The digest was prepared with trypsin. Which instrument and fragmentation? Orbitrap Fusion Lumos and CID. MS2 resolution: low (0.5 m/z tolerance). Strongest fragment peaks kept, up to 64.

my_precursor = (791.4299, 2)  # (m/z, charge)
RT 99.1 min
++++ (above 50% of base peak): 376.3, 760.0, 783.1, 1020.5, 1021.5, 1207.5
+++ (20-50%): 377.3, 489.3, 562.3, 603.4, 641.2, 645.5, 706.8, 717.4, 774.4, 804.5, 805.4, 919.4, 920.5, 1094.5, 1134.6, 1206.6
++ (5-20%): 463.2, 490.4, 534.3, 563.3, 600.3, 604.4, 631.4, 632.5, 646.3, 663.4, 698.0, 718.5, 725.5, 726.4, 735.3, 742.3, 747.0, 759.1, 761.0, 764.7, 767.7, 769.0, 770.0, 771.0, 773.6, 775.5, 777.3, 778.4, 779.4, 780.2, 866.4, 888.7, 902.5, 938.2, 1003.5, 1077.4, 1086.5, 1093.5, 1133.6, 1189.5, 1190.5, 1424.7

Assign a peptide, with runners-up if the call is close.
VAMFLTDSNNIK[TMT6plex]
Estimated probability: 99%

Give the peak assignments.
376.3 y1; 1020.5 y7; 919.4 y6; 489.3 y2; 706.8 y10 2+; 717.4 y4; 804.5 y5; 377.3 y1 isotope; 1206.6 b11; 562.3 b5; 603.4 y3; 718.5 y4 isotope; 1189.5 b11-NH3; 778.4 b7; 1133.6 y8; 1003.5 y7-NH3; 663.4 b6; 534.3 a5; 1093.5 b10; 742.3 y11 2+

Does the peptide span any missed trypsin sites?
Count: 0.

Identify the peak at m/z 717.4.
m/z 717.4 is y4: the last 4 residues (NNIK), charge 1+.

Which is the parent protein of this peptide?
Lysine--tRNA ligase (KARS1, Q15046), residues 554 to 565.